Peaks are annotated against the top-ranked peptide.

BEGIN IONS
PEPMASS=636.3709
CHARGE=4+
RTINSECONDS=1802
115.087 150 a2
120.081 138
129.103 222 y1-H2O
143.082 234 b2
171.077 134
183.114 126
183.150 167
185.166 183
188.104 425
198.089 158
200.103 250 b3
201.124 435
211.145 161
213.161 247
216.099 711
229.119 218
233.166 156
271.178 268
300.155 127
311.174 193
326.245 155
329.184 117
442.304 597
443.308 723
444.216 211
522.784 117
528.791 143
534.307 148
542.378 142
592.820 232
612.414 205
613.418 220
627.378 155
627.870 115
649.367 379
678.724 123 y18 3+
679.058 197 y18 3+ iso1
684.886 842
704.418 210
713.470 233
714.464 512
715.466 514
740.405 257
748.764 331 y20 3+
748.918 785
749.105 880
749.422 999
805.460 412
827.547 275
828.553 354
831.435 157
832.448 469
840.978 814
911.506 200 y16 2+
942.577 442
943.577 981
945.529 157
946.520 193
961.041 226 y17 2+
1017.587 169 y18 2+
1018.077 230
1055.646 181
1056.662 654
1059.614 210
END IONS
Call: AAGVPIIVAINKIDRPDANPDRVK
Est. probability: 90%
Modified residues: none; Formula: C112H192N34O33; Matched intensity: 10%; Bond coverage: 6 of 23; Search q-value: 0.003; Residues whose order the peaks leave open: P5-I6, A9-K24

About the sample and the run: The sample derives from Desulfofundulus sp. TPOSR. Conditions of this sample: strain: TPOSR (DSM 110707); genome: GCF_011393055.1; material: cells; treatment: lactate (20 mM) as electron donor; time: mid-exponential phase. Peptides were generated by digestion with trypsin. Data were collected with HCD fragmentation on Orbitrap Exploris 480.